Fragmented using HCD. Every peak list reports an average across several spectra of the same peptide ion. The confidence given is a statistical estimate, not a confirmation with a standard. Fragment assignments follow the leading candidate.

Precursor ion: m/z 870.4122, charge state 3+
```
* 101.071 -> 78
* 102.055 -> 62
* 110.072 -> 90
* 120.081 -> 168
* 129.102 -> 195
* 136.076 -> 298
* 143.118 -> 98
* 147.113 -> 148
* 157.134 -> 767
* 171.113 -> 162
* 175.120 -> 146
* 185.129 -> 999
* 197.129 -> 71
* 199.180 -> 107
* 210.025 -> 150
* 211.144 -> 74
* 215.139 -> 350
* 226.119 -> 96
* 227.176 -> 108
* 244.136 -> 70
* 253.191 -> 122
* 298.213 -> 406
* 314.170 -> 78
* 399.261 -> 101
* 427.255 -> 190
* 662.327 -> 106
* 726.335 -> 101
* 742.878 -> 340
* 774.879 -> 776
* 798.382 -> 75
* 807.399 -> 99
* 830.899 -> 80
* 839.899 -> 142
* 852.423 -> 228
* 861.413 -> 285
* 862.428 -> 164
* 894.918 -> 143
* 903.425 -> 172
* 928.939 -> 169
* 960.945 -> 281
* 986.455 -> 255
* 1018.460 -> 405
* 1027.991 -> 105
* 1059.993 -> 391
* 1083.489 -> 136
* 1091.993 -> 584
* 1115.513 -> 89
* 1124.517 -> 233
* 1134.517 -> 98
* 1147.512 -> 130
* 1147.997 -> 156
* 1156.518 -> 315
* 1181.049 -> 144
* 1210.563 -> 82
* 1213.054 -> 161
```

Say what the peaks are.
101.071 (imm Q); 102.055 (imm E); 120.081 (imm F); 129.102 (y(1)-H2O); 147.113 (y(1)); 157.134 (a(2)); 185.129 (b(2)); 199.180 (internal LL-CO); 226.119 (internal PQ); 227.176 (internal LL); 298.213 (b(3)); 399.261 (a(4)); 427.255 (b(4)); 662.327 (y(10)^2+); 726.335 (y(5)); 742.878 (y(12)-CH4SO^2+); 774.879 (y(12)^2+); 894.918 (y(14)-NH3^2+); 903.425 (y(14)^2+); 928.939 (y(15)-CH4SO^2+); 960.945 (y(15)^2+); 986.455 (y(16)-CH4SO^2+); 1018.460 (y(16)^2+); 1059.993 (y(17)-CH4SO^2+); 1083.489 (y(17)-NH3^2+); 1091.993 (y(17)^2+); 1124.517 (y(18)-CH4SO^2+); 1147.512 (y(18)-H2O^2+); 1147.997 (y(18)-NH3^2+); 1156.518 (y(18)^2+); 1181.049 (y(19)-CH4SO^2+); 1210.563 (y(9)); 1213.054 (y(19)^2+)

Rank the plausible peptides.
ALLEFDDQEPQLQNEIREM[Oxidation]M[Oxidation]K, 0.99

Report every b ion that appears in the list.
b2, b3 and b4.

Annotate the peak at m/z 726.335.
m/z 726.335 = y(5); the last 5 residues (REMMK), charge 1+.

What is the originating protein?
Phosphoenolpyruvate synthase (ppsA, P23538), residues 526 to 546.

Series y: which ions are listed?
y1, y5, y9, y10, y12, y14, y15, y16, y17, y18 and y19.